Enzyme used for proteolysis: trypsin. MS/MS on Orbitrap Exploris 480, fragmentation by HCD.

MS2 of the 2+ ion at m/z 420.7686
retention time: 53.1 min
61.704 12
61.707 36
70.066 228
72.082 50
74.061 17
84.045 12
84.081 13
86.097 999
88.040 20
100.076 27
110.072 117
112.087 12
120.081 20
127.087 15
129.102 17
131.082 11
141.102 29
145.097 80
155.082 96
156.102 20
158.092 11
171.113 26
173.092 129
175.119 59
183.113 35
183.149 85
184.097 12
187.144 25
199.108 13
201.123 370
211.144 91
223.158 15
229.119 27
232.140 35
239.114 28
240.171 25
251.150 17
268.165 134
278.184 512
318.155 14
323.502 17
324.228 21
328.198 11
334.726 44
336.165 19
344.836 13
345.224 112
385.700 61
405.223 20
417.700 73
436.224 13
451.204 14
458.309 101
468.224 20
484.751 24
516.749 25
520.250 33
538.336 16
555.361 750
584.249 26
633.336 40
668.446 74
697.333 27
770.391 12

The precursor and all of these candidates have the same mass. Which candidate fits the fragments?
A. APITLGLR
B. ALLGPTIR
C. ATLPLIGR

ATLPLIGR, choice C. b and y ions matched: 3 for A, 1 for B and 9 for C.

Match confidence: 99%
Matched peaks:
| m/z | ion |
|---|---|
| 70.066 | immonium P |
| 74.061 | immonium T |
| 86.097 | immonium L/I |
| 112.087 | immonium R-NH3 |
| 145.097 | a2 |
| 155.082 | b2-H2O |
| 158.092 | y1-NH3 |
| 171.113 | internal-IG |
| 173.092 | b2 |
| 175.119 | y1 |
| 183.149 | internal-LP-CO |
| 211.144 | internal-LP |
| 232.140 | y2 |
| 268.165 | b3-H2O |
| 278.184 | y5^2 |
| 324.228 | internal-LPL |
| 328.198 | y3-NH3 |
| 334.726 | y6^2 |
| 345.224 | y3 |
| 458.309 | y4 |
| 538.336 | y5-NH3 |
| 555.361 | y5 |
| 668.446 | y6 |